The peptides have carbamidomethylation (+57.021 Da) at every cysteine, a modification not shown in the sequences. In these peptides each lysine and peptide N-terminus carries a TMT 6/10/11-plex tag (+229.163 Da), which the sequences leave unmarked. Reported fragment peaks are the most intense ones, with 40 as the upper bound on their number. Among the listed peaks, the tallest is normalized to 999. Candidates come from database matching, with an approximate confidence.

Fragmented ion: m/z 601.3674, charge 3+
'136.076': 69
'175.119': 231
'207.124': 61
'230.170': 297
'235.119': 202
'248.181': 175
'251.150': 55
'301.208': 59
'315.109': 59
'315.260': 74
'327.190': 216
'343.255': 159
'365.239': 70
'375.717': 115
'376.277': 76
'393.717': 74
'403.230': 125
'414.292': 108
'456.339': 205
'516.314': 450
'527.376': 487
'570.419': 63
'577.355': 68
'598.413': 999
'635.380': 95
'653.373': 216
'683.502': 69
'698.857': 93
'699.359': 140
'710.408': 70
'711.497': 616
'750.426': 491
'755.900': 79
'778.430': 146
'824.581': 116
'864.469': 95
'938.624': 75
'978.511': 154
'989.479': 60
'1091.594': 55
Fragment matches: 175.119 y1 +R; 403.230 y3 +VE; 516.314 y4 +L; 653.373 y5 +H; 327.190 y5++; 750.426 y6 +P; 375.717 y6++; 864.469 y7 +N; 978.511 y8 +N; 1091.594 y9 +L; 343.255 b1 +L; 456.339 b2 +L; 527.376 b3 +A; 598.413 b4 +A; 711.497 b5 +L; 824.581 b6 +L; 938.624 b7 +N; 635.380 b10-NH3++; 315.260 a1; 570.419 a4; 683.502 a5; 207.124 PH-CO internal; 235.119 PH internal; 251.150 HL internal; 230.170 cleaved tag
Leading candidate: LLAALLNNPHLVER (prob. 99%)
Modified residues: only the fixed ones | Formula: C79[13C]4H141N22[15N]O21 | Mass error: +1.5 ppm | Bond coverage: 12 of 13 | Observed mass: 1801.080 Da | Order not fixed by the main ion series: V12-E13

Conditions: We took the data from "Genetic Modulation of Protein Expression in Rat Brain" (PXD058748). organism=Rattus norvegicus. The sample: material: whole brain. The proteins had been digested by trypsin. Fragmentation: HCD; instrument: Orbitrap Fusion.